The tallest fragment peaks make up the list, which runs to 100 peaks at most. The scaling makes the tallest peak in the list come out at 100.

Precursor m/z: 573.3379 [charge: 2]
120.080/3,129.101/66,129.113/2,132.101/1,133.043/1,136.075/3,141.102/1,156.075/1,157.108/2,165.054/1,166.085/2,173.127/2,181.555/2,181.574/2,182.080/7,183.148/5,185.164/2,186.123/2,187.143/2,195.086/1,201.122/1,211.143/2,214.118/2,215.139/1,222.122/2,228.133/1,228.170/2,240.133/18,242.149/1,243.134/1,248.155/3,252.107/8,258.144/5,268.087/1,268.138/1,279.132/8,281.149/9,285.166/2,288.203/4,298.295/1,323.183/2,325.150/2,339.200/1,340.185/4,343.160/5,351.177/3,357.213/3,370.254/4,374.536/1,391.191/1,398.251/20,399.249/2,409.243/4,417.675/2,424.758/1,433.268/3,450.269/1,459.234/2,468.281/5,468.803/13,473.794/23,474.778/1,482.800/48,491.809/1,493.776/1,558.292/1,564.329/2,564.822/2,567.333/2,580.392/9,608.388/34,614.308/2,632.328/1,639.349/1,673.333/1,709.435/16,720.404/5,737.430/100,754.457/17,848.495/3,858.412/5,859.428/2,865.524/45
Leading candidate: RQLPLEKVY (99%)
Calculated mass: 1144.6604 Da | Matched intensity: 67% | Backbone bonds with an ion: 7 of 8 | From protein: Kelch-like protein 22 (KLHL22, Q53GT1) | Protein positions: 189-197 | Organism: Homo sapiens | Residues whose order the peaks leave open: R1-Q2
Explained peaks:
129.113: a1
136.075: imm Y
182.080: y1
183.148: int LP-CO
211.143: int LP
215.139: int LE-CO
228.170: int KV
240.133: int EK-H2O
242.149: int QL
243.134: int LE
248.155: b4++
258.144: int EK
268.138: b2-NH3
281.149: y2
285.166: b2
339.200: int QLP
340.185: int PLE
357.213: int EKV
370.254: a3
398.251: b3
409.243: y3
433.268: b7++
468.281: int PLEK
473.794: b8-H2O++
482.800: b8++
564.329: prec-H2O++
564.822: prec-NH3++
580.392: a5
608.388: b5
709.435: a6
720.404: b6-NH3
737.430: b6
848.495: b7-NH3
865.524: b7

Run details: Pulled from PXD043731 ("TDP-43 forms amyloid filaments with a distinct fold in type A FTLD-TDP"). Sample from Homo sapiens. The study determines cryo-EM structures of assembled TDP-43 filaments from prefrontal cortex of individuals with type A FTLD-TDP. Mass spectrometry of the sarkosyl-insoluble, pronase-treated filament fraction was used to identify post-translational modifications of assembled TDP-43. The two runs are STAGE-tip fractions of chymotryptic digests; there is no control group. Proteins were cut into peptides with chymotrypsin. Acquired on Orbitrap Eclipse with HCD.